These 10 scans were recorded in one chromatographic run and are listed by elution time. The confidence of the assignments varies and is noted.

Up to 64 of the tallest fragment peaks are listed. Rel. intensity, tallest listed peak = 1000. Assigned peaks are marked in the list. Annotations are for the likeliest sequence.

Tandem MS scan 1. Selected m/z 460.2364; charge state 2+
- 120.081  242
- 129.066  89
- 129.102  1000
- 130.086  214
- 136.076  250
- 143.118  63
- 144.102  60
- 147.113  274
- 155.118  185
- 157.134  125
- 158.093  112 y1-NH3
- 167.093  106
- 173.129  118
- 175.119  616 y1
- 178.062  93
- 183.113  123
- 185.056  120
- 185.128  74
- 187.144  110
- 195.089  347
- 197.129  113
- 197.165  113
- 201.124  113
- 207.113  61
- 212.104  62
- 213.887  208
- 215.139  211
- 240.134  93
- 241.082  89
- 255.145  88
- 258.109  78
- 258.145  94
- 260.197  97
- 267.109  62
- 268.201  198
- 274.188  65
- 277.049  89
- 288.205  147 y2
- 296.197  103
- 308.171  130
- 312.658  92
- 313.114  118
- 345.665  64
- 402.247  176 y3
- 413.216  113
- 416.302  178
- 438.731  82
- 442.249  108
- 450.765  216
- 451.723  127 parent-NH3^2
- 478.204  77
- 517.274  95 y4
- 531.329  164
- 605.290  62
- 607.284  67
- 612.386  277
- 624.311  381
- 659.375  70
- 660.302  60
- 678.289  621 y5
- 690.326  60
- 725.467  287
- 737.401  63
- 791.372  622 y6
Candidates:
#1 KLC[+58.0055]DNLR: good

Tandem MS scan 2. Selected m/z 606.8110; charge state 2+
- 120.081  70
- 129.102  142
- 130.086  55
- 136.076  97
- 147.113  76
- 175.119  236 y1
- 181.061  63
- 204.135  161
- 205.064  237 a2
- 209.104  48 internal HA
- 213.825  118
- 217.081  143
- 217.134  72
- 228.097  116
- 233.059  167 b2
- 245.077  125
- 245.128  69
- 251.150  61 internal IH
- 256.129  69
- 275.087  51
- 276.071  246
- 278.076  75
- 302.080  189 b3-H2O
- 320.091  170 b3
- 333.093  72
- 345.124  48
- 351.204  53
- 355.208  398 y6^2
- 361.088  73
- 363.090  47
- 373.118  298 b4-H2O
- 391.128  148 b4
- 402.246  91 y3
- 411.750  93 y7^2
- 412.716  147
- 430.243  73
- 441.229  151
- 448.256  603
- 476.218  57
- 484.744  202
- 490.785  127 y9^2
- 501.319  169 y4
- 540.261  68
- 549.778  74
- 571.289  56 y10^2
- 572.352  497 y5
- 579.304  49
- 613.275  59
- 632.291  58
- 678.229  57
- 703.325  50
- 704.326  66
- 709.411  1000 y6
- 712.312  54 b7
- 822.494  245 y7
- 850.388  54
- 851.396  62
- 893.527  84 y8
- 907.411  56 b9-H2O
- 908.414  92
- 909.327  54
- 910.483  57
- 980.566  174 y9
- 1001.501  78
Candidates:
#1 AC[+58.0055]SAIHAVNLR: good

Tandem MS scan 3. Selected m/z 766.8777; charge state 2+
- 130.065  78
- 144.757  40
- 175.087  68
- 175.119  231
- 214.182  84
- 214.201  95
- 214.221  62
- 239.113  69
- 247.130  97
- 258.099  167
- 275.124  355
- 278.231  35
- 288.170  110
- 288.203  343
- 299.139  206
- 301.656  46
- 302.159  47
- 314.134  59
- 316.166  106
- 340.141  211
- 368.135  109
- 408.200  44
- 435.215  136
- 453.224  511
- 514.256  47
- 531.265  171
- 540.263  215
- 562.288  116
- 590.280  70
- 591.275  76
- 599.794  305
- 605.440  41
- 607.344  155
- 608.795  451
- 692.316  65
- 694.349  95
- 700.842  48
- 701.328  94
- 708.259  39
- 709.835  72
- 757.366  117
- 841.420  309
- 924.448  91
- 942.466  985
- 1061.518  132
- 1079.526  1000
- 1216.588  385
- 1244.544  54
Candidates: unassigned

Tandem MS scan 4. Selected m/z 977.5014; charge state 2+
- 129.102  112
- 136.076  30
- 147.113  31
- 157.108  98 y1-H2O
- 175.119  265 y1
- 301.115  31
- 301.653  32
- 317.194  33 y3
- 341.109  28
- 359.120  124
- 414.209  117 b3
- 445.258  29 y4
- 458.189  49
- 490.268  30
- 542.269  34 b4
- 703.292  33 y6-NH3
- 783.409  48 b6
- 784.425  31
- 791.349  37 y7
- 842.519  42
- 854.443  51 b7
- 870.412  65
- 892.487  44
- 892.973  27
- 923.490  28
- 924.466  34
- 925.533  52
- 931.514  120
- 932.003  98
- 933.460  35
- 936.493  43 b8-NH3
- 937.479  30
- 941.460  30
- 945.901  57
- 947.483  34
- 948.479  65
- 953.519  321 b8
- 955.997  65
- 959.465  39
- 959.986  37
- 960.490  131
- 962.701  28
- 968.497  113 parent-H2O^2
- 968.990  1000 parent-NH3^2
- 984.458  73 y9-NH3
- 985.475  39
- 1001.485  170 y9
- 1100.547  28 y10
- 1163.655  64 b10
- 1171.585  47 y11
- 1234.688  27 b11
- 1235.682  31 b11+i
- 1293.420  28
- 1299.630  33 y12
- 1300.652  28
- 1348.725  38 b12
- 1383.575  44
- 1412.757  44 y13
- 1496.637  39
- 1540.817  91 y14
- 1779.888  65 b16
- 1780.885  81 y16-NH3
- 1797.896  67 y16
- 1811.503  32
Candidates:
#1 RQEQIQAVPIANC[+58.0055]QAAR: good

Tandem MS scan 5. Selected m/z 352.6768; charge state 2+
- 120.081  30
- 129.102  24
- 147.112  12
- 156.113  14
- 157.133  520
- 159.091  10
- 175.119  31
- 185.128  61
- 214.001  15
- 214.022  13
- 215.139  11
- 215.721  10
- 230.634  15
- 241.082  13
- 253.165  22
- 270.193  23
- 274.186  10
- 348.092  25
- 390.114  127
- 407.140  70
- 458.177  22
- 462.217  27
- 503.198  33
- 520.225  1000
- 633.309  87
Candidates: no reliable match

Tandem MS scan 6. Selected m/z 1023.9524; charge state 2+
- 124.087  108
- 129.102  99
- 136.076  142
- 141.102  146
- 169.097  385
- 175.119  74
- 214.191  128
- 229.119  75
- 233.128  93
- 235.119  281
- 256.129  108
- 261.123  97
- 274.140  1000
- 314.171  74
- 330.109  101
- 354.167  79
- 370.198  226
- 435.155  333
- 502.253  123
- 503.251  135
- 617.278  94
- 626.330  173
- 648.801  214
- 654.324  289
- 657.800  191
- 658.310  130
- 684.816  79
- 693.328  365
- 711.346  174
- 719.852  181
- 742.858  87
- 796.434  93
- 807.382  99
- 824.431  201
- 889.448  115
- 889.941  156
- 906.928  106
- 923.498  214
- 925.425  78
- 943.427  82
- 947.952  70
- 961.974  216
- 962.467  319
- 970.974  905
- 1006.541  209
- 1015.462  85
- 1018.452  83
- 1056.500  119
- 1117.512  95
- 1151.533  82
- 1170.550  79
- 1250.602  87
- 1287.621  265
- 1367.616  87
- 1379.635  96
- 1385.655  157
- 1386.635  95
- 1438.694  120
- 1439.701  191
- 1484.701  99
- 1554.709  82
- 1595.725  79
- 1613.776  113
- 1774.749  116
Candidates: no confident match

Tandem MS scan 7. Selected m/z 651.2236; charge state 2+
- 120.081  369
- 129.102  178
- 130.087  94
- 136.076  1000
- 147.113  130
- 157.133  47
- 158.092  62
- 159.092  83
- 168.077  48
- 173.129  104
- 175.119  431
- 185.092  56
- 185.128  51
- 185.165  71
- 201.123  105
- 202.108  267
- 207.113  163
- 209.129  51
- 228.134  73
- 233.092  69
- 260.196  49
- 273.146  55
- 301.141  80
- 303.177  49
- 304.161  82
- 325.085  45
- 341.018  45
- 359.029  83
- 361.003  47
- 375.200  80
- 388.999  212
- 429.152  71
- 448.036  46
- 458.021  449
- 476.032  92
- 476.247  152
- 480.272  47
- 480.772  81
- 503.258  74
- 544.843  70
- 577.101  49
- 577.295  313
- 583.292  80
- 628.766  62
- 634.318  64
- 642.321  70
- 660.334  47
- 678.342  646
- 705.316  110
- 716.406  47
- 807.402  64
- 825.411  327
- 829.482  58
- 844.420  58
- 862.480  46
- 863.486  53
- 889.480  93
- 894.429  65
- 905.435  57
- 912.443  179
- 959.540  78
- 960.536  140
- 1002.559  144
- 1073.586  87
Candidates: none found

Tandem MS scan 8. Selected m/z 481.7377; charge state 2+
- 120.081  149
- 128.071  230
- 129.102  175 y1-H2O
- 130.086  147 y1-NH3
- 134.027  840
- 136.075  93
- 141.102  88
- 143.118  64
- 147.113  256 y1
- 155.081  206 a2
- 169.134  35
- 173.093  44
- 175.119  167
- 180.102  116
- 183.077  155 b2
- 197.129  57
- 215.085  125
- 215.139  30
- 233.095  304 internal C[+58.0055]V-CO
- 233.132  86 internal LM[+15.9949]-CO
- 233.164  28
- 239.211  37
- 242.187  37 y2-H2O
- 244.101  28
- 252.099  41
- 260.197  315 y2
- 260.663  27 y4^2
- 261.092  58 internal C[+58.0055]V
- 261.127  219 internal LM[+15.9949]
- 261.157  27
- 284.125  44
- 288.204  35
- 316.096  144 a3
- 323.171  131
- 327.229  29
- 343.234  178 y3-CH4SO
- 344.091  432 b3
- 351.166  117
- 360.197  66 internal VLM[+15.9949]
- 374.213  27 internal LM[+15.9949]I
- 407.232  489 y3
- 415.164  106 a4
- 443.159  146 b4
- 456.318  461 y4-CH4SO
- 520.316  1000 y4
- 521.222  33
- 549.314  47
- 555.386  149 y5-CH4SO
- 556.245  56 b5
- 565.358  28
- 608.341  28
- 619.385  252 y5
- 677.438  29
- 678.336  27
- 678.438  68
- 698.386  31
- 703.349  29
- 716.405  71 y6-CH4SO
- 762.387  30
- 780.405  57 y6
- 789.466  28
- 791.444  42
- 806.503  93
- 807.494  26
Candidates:
#1 [-17.0265]-QAC[+58.0055]VLM[+15.9949]IK: good

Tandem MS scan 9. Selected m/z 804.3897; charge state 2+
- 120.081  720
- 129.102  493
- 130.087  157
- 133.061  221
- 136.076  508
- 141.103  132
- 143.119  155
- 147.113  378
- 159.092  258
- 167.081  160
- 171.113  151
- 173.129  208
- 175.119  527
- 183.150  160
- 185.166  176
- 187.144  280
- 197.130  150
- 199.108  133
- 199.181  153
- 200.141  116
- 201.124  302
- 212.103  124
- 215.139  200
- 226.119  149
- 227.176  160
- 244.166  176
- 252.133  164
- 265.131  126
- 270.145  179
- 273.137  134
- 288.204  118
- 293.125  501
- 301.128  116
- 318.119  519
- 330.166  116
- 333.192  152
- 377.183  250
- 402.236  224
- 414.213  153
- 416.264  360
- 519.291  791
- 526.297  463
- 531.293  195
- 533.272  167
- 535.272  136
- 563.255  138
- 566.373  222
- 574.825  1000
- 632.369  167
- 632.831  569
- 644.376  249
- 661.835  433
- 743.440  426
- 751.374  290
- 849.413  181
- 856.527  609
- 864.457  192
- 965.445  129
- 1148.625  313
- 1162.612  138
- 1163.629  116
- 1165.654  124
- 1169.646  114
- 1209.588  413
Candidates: no peptide assigned

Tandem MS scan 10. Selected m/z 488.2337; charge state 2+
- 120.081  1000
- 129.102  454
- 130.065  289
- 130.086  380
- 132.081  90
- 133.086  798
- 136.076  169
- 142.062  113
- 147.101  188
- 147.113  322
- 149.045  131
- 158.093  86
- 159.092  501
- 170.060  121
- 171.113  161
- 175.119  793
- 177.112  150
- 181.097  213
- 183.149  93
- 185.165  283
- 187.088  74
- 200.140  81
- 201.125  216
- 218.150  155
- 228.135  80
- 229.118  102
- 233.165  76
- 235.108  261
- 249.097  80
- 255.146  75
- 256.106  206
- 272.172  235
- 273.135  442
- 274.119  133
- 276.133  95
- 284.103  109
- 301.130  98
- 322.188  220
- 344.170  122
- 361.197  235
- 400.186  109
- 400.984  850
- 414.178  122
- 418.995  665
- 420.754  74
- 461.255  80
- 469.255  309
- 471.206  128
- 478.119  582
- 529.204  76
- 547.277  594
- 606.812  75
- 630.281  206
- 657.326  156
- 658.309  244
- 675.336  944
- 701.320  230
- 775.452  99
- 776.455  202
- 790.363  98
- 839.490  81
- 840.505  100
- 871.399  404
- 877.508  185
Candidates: no confident match

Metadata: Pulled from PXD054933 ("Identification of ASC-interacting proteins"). Taxonomy: Mus musculus. Sample conditions: material: bone marrow-derived macrophages; genotype: wild type; treatment: LPS plus ATP; dose: LPS 500 ng/mL, ATP 5 mM; extract: anti-ASC immunoprecipitation. Protease: trypsin. Measured on Q Exactive HF (HCD).